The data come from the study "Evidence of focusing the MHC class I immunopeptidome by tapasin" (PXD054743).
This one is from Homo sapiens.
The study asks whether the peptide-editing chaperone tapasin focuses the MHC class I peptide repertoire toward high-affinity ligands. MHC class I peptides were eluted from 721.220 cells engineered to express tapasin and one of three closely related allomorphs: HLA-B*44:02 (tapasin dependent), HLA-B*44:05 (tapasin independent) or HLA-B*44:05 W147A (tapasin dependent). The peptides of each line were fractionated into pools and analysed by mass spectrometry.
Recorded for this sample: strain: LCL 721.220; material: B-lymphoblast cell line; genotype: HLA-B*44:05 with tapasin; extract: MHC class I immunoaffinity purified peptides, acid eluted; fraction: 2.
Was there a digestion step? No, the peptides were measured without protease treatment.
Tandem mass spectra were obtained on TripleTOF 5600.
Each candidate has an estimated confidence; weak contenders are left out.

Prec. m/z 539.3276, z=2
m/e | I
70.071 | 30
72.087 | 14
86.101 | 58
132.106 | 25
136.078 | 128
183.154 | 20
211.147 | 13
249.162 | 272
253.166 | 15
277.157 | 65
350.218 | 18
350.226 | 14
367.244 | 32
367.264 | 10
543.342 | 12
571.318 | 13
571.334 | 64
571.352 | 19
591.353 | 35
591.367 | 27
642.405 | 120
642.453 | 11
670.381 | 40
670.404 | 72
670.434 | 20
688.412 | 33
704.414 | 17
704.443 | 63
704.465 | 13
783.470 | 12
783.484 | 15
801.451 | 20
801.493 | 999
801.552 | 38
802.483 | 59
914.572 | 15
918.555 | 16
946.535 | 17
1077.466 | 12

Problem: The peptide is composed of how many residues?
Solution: Residue count: 9.

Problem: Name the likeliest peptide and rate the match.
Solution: {"YLPLRFGVL": "very high"}

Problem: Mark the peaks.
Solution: 136.078 [imm. Y] | 249.162 [a2] | 277.157 [b2] | 367.244 [int. PLR] | 571.334 [int. PLRFG] | 591.367 [y5] | 670.404 [int. PLRFGV] | 704.443 [y6] | 801.493 [y7] | 914.572 [y8] | 918.555 [a8] | 946.535 [b8]

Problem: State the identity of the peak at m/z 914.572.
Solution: m/z 914.572, ion y8, the last 8 residues (LPLRFGVL), charge 1+.

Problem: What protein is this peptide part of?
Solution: Dephospho-CoA kinase domain-containing protein (DCAKD, Q8WVC6), residues 202 to 210.